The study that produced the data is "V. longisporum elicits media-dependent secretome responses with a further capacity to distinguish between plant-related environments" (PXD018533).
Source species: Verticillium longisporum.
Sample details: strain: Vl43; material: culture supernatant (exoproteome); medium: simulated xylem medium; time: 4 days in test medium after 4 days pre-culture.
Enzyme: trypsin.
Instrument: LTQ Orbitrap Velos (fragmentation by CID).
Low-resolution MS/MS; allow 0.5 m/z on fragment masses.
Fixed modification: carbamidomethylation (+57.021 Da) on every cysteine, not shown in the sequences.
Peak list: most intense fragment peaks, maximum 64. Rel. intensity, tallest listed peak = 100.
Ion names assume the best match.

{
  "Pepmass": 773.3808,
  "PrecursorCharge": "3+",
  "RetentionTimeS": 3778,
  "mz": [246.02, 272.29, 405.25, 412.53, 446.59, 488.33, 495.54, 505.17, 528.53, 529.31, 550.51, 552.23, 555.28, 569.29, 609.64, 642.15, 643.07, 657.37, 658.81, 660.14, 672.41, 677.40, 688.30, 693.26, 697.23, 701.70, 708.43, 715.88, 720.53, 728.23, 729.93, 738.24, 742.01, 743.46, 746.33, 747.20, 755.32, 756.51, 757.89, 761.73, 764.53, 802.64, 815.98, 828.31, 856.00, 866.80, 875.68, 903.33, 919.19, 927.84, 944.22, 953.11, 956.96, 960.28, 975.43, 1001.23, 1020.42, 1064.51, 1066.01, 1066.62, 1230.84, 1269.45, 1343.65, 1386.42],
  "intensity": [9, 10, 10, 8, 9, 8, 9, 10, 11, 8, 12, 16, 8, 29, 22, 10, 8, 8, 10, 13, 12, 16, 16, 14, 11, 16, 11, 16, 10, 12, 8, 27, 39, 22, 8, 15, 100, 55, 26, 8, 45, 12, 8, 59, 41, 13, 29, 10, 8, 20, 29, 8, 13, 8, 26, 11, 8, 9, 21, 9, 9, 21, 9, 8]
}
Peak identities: none made
Match: none found
Precursor neutral mass: 2317.121 Da